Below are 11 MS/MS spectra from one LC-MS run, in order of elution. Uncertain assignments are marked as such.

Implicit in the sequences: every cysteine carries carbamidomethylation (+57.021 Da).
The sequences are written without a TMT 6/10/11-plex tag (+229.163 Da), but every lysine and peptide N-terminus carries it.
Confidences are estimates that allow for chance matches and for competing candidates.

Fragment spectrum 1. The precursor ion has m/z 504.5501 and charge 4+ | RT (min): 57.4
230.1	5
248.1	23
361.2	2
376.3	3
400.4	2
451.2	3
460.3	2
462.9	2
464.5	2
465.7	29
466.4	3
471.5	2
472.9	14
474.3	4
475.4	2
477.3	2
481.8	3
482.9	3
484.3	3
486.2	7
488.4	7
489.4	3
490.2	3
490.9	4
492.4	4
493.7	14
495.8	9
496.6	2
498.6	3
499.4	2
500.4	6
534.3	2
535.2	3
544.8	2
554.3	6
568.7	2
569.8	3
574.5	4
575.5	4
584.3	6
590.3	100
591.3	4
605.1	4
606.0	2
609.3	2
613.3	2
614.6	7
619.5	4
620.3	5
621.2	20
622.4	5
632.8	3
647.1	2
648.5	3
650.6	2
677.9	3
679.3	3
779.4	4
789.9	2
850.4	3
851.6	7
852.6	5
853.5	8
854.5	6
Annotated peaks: none
Peptide: none found

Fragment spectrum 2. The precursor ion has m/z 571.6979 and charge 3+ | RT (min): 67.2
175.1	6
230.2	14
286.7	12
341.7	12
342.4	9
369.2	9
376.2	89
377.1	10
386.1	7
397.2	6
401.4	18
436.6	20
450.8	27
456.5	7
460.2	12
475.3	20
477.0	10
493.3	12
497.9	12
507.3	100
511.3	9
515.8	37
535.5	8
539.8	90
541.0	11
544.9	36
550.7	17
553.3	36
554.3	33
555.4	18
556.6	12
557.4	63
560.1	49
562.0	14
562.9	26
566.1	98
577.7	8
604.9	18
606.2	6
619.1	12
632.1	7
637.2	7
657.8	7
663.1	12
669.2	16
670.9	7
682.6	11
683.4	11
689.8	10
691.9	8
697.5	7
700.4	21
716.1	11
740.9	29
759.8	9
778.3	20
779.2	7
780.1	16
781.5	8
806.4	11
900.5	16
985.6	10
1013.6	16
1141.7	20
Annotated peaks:
  376.2 y1+
  475.3 y2+
  286.7 y3++
  700.4 y4+
  401.4 b6++
  900.5 b7+
  450.8 b7++
  1013.6 b8+
  507.3 b8++
  1141.7 b9+
  697.5 b5-NH3+
  377.1 y1+ isotope
Peptide: RVGTASVLQPVK (99%)
Elemental formula: C71[13C]8H139N19[15N]2O20 | Error: +0.3 ppm | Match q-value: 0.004 | Organism: Homo sapiens | Order not fixed by the main ion series: R1-S6

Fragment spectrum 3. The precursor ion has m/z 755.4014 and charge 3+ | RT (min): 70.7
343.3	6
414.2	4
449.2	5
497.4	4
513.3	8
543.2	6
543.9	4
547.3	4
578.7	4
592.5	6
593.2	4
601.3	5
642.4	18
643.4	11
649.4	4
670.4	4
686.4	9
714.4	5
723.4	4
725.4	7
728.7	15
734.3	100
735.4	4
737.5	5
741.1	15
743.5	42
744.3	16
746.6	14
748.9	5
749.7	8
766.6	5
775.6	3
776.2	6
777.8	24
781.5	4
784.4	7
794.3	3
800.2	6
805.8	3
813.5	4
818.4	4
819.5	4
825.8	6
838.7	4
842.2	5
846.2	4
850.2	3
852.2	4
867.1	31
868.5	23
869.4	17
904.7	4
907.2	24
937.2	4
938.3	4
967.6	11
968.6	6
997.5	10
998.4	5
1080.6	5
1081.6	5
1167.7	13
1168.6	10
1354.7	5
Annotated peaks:
  686.4 y7+
  967.6 y10+
  1080.6 y11+
  670.4 y13++
  904.7 y17++
  343.3 b1+
  649.4 b9++
  1354.7 b10+
  1167.7 b8-NH3+
  968.6 y10+ isotope
  1168.6 b8-NH3+ isotope
Peptide: INM[Oxidation]AHLCVIGSHAVNGVAR (90%)
Elemental formula: C93[13C]4H163N30[15N]O27S2 | Error: -2.5 ppm | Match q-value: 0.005 | Organism: Homo sapiens | Order not fixed by the main ion series: M3-L6, C7-V8, S11-H12, A13-R19

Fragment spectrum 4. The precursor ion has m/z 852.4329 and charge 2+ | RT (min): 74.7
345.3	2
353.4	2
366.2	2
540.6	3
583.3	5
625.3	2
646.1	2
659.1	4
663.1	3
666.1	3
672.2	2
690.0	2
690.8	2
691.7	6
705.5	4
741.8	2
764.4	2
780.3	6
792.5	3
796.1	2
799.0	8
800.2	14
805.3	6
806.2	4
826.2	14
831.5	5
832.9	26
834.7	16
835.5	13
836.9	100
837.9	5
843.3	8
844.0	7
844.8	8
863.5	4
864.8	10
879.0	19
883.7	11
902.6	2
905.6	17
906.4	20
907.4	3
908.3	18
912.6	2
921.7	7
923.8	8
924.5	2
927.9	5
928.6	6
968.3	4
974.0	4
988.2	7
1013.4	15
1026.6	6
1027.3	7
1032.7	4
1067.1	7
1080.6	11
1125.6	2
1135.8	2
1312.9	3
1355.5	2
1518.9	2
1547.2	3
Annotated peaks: none
Peptide: no reliable match

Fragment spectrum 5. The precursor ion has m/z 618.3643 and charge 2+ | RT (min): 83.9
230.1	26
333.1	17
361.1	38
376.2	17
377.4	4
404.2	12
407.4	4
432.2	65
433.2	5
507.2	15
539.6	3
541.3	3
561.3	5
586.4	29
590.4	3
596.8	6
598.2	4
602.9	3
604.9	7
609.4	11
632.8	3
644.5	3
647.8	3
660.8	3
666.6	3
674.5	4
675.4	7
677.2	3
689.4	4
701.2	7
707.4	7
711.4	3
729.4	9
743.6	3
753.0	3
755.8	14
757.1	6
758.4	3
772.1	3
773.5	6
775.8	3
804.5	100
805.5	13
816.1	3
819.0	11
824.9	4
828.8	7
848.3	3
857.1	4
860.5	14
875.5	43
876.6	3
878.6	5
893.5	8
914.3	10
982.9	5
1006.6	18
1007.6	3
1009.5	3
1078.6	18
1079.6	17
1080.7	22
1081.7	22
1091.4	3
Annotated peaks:
  376.2 y1+
  507.2 y2+
  707.4 y4+
  804.5 y5+
  875.5 y6+
  361.1 b1+
  432.2 b2+
  729.4 b5+
  860.5 b6+
  689.4 y4-H2O+
  598.2 b4-H2O+
  711.4 b5-H2O+
  333.1 a1+
  404.2 a2+
  609.4 precursor-H2O++
  433.2 b2+ isotope
  805.5 y5+ isotope
  876.6 y6+ isotope
Peptide: MAPSIMK (75%)

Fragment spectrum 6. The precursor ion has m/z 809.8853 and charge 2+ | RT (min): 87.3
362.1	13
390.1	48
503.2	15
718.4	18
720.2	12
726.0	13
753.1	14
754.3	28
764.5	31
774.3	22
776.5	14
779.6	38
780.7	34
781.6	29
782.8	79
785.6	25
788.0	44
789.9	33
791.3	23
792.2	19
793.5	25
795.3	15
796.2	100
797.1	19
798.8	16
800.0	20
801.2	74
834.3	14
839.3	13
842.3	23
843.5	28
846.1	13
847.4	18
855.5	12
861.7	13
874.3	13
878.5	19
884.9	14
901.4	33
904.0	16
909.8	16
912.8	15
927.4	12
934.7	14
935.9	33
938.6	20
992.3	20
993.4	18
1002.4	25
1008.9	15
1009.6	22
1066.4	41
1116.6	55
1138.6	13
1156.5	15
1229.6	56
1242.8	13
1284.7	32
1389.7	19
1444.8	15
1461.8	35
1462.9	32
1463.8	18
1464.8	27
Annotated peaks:
  754.3 y6+
  901.4 y7+
  1002.4 y8+
  1116.6 y9+
  1229.6 y10+
  390.1 b1+
  503.2 b2+
  718.4 b4+
  1009.6 b7+
  1156.5 b8+
  1284.7 b9+
  1444.8 b10+
  847.4 b5-H2O+
  1138.6 b8-H2O+
  362.1 a1+
  801.2 precursor-H2O++
Peptide: CINTFGSFQCR (99%)
Elemental formula: C66[13C]4H108N19[15N]O20S2 | Error: -2.1 ppm | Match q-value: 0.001 | Organism: Homo sapiens | Order not fixed by the main ion series: G6-S7

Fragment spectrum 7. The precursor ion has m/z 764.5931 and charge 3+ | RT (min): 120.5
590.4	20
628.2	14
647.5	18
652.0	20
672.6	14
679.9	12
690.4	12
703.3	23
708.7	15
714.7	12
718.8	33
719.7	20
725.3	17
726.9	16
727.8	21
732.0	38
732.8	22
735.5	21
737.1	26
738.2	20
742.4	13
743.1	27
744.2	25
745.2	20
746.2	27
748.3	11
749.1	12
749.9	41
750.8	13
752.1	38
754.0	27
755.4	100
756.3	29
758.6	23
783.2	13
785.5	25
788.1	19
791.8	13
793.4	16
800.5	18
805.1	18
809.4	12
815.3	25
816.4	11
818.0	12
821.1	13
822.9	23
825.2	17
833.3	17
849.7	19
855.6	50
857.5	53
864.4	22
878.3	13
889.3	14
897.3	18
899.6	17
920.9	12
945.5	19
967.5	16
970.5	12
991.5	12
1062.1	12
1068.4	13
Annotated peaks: none
Peptide: unassigned

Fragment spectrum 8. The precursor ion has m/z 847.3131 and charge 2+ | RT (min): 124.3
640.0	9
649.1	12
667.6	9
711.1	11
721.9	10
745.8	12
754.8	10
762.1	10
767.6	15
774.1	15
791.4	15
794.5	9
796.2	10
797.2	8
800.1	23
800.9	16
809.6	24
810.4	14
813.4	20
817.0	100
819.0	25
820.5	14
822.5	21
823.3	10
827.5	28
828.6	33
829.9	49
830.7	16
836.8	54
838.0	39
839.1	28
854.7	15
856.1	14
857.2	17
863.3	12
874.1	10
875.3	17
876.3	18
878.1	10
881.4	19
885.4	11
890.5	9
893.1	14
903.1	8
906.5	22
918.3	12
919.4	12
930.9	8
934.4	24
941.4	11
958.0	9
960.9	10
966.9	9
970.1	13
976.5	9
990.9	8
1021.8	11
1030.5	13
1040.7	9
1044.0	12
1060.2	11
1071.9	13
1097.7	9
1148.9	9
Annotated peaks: none
Peptide: no reliable match

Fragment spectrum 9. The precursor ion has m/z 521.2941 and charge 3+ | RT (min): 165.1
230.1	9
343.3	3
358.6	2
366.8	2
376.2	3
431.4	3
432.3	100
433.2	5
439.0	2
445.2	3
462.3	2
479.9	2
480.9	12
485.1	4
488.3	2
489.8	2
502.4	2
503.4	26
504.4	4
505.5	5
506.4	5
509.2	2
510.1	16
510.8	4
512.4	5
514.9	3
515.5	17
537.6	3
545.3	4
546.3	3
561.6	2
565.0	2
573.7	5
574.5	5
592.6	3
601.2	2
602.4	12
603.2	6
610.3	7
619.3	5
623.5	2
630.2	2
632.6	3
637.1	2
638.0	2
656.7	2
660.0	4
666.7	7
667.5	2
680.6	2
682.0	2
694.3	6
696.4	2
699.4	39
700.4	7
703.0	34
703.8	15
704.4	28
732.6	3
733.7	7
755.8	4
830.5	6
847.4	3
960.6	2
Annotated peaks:
  602.4 y4+
  619.3 b3+
  732.6 b4+
  847.4 b5+
  960.6 b6+
  480.9 b6++
  704.4 a4+
  515.5 precursor-H2O+++
Peptide: NQFLDIWQLR (90%)
Elemental formula: C70[13C]4H113N18[15N]O18 | Error: -0.7 ppm | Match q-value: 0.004 | Organism: Homo sapiens | Order not fixed by the main ion series: N1-F3, W7-R10

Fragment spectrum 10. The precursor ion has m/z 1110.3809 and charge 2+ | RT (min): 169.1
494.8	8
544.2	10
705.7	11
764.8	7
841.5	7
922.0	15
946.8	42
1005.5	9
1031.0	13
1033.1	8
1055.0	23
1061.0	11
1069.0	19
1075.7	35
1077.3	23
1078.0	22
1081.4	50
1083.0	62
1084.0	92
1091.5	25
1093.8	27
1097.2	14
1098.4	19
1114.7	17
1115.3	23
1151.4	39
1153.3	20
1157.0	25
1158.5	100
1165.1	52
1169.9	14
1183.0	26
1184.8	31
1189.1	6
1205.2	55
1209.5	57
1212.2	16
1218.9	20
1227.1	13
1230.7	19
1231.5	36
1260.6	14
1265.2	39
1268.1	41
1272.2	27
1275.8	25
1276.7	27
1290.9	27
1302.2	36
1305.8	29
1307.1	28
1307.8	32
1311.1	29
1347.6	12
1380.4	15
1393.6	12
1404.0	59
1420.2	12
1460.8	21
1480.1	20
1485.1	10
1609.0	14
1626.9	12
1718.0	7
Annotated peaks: none
Peptide: unassigned

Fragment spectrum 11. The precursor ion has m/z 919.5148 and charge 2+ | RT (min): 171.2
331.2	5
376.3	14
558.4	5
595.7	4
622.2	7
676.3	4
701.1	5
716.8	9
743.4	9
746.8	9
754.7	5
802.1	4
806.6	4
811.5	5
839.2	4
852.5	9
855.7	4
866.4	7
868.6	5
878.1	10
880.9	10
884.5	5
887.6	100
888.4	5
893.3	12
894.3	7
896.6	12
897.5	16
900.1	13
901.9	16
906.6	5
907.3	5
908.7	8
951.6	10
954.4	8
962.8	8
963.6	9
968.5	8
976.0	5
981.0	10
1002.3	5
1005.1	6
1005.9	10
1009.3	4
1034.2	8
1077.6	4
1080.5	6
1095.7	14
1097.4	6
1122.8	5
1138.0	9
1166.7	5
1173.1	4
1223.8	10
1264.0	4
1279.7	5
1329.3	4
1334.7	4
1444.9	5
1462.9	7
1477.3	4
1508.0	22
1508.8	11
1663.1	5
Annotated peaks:
  376.3 y1+
  622.2 y3+
  868.6 y5+
  1095.7 y8+
  1166.7 y9+
  1279.7 y10+
  1508.0 y12+
  754.7 y12++
  331.2 b1+
  743.4 b5+
  1462.9 b12+
  963.6 y6-H2O+
  1077.6 y8-H2O+
  1444.9 b12-H2O+
  1508.8 y12+ isotope
Peptide: TPMIAGGLFVMDK (75%)

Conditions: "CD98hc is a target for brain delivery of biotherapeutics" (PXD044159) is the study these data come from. Species: Homo sapiens. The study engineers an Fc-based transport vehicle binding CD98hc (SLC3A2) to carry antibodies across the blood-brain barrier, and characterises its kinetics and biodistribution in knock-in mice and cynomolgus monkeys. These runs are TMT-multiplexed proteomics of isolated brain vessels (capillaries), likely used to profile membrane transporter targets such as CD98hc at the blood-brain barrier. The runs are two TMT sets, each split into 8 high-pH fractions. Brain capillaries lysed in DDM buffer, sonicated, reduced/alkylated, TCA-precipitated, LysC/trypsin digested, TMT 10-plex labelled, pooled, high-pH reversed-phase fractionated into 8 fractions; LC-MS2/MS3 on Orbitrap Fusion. The digestion used trypsin. Instrument: Orbitrap Fusion, CID. Fragment m/z values are accurate only to about 0.5.